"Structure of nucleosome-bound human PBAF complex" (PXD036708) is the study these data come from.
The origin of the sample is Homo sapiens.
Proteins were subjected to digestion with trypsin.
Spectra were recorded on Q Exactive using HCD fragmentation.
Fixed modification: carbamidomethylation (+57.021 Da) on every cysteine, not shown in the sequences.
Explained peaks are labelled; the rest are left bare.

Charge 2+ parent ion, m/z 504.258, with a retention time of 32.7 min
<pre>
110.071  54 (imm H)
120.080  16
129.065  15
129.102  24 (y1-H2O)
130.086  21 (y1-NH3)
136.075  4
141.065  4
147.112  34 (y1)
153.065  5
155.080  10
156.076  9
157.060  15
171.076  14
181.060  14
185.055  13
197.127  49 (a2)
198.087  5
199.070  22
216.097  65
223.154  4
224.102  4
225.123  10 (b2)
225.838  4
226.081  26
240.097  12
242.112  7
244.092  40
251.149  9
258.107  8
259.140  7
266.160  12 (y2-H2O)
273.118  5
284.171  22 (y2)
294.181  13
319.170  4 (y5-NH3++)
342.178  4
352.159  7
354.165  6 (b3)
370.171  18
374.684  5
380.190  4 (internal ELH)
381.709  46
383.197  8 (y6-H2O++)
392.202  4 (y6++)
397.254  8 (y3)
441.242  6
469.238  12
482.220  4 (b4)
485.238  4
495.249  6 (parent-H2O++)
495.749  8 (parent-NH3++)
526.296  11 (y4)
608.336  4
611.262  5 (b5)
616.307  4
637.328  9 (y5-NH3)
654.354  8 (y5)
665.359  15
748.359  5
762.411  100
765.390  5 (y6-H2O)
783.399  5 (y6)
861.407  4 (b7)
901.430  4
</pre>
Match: [Gln->pyro-Glu]-QLEQELHK (very high, 99%)
PTMs: cyclisation to pyroglutamate on the N-terminus; Bonds covered: 6 of 7; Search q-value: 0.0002; Source protein: Microspherule protein 1 (MCRS1, Q96EZ8); Taxon: Homo sapiens; Precursor neutral mass: 1006.501 Da